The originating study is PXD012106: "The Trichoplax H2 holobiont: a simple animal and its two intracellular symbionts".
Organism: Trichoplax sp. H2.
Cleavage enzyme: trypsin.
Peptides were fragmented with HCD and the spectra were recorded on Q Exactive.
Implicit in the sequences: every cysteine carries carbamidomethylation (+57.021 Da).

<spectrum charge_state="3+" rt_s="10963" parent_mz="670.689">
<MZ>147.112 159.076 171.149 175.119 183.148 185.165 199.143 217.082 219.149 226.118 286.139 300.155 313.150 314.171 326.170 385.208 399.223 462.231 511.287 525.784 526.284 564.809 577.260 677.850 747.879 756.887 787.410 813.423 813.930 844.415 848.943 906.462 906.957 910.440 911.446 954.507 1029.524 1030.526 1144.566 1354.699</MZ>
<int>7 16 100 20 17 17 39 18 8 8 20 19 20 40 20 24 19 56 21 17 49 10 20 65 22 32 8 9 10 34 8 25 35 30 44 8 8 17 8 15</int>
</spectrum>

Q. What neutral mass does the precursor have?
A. In daltons, 2009.045, from (m/z − 1.00728) × 3.

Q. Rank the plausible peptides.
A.
1) VVDALGTPIDGKGPIN[Deamidated]ASER (confidence 99%)

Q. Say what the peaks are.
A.
m/z 175.119: y1
m/z 462.231: y4
m/z 577.260: y5
m/z 844.415: y8
m/z 1029.524: y10
m/z 1144.566: y11
m/z 1354.699: y13
m/z 677.850: y13 2+
m/z 756.887: y15 2+
m/z 813.423: y16 2+
m/z 848.943: y17 2+
m/z 906.462: y18 2+
m/z 199.143: b2
m/z 314.171: b3
m/z 385.208: b4
m/z 954.507: y9-H2O
m/z 747.879: y15-H2O 2+
m/z 171.149: a2
m/z 159.076: GT internal
m/z 217.082: SE internal
m/z 286.139: VDA internal
m/z 300.155: DAL internal
m/z 326.170: PID internal
m/z 399.223: VDAL internal
m/z 511.287: PIDGK internal
m/z 813.930: y16 2+ isotope
m/z 906.957: y18 2+ isotope

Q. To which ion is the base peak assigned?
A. The peak at m/z 171.149 belongs to a2, i.e. the first 2 residues (VV), charge 1+, minus CO.